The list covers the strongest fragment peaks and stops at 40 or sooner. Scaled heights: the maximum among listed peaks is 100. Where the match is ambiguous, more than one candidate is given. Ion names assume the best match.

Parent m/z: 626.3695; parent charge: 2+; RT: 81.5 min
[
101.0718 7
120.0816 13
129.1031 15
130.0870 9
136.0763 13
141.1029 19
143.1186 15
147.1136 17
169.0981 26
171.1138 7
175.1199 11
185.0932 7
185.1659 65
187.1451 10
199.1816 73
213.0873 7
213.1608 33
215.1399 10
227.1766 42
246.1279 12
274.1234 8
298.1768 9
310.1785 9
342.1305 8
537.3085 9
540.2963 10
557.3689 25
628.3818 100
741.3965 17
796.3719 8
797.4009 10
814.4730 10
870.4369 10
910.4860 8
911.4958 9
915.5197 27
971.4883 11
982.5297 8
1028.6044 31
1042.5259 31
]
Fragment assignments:
147.1136 → y1 +K
540.2963 → y5
274.1234 → b2 +C(cam)L
129.1031 → y1-H2O
130.0870 → y1-NH3
246.1279 → a2
Proposed peptide: C(cam)LLLVLNAAHK
Assignment confidence: fairly high
Calculated mass: 1250.7169 Da; Explained intensity: 9%; Bond coverage: 3 of 10; Source protein: Acyl-CoA dehydrogenase (CAALFM_CR08920WA, A0A1D8PTU4); Protein positions: 335-345; Species: Candida albicans; Measured neutral mass: 1250.724 Da; Order not shown by the fragments: C1-L2, L3-L6, N7-H10

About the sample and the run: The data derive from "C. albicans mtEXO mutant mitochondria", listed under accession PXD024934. Organism(s): Candida albicans. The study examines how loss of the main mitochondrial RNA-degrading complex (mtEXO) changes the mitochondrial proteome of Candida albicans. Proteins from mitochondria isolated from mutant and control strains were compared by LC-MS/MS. Conditions of this sample: material: isolated mitochondria; extract: FASP trypsin digest. Enzyme: trypsin. Fragmentation by HCD; spectra measured on LTQ Orbitrap Elite.